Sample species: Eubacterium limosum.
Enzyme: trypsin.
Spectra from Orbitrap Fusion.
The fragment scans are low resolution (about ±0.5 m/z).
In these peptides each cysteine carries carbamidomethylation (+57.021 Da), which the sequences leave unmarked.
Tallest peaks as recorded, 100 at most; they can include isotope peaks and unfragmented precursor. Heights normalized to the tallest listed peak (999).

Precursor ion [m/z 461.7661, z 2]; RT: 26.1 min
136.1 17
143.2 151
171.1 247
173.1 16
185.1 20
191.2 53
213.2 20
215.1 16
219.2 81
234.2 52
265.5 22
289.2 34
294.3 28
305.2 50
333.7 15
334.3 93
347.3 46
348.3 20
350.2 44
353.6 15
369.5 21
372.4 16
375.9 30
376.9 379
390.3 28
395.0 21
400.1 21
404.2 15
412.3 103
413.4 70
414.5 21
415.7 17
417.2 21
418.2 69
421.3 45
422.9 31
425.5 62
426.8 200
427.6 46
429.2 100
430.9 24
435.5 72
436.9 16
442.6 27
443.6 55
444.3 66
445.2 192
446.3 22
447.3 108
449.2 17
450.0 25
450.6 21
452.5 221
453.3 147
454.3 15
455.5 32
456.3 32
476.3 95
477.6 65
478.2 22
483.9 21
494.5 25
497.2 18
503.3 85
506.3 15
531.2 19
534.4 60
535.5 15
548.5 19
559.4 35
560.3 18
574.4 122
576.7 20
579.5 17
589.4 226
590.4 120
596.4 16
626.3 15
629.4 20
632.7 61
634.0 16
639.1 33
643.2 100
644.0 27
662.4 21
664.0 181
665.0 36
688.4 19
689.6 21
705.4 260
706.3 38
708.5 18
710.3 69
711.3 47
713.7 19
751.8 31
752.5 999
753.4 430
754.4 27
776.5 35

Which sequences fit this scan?
GIYIETVK, firm

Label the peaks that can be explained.
347.3 (y3+); 476.3 (y4+); 589.4 (y5+); 752.5 (y6+); 376.9 (y6++); 171.1 (b2+); 334.3 (b3+); 447.3 (b4+); 776.5 (b7+); 429.2 (b4-H2O+); 143.2 (a2+); 753.4 (y6+ M+1)

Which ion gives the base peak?
Assignment for m/z 752.5: y6+, i.e. the last 6 residues (YIETVK), charge 1+.

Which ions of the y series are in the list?
y3, y4, y5 and y6.

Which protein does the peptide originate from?
NAD(P)H-dependent oxidoreductase subunit E (B2M23_19315, A0AAC9QXI3), residues 41 to 48.

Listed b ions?
b2, b3, b4 and b7.